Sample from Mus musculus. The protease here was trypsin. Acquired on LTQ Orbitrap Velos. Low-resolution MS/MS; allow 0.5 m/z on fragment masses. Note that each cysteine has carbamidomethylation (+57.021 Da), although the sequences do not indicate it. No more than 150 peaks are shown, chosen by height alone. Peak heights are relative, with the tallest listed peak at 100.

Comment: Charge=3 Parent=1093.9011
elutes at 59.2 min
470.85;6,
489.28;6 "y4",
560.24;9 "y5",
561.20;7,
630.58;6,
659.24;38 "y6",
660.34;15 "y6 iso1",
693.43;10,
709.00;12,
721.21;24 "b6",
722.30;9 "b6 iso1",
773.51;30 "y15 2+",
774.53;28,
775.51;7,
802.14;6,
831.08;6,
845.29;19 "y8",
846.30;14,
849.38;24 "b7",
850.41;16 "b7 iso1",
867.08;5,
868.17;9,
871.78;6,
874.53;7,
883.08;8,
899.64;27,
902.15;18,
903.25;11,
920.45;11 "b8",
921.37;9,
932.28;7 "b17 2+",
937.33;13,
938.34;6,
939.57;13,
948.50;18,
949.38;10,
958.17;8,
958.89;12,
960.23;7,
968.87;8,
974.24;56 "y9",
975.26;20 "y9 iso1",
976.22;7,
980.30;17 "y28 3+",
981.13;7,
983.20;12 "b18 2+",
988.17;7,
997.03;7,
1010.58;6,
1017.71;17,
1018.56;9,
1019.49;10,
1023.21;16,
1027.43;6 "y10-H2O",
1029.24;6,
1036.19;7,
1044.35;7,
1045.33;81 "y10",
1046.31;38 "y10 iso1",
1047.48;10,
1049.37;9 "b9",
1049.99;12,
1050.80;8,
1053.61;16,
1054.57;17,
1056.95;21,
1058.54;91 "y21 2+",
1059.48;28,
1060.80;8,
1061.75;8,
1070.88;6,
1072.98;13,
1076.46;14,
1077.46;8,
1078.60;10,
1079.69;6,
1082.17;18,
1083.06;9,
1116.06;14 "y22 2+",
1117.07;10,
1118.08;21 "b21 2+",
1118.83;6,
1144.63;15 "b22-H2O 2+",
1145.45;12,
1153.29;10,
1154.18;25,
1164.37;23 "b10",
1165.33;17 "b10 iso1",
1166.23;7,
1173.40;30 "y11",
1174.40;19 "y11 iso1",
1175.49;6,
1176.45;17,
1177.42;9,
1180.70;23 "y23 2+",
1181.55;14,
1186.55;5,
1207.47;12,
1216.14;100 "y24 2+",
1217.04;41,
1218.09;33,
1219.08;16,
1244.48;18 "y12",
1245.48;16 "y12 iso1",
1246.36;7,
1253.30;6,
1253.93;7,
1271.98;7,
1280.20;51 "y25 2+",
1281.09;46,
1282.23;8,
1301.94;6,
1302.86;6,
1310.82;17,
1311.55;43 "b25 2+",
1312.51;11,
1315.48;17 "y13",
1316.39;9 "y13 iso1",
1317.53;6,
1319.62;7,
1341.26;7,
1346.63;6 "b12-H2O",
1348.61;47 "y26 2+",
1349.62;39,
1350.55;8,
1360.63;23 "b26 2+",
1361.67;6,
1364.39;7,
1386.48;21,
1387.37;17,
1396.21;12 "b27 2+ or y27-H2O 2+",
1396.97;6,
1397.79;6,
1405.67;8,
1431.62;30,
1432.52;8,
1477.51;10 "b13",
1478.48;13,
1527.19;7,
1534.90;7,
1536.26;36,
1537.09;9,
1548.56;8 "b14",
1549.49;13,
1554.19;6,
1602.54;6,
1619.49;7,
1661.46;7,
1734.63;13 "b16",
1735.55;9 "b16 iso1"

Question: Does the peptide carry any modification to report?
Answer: No, none.

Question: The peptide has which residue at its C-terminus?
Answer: Arginine, R.

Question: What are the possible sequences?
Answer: VLEELHKAEDSLLAADETAAKAEADVASLNR (confidence 0.90)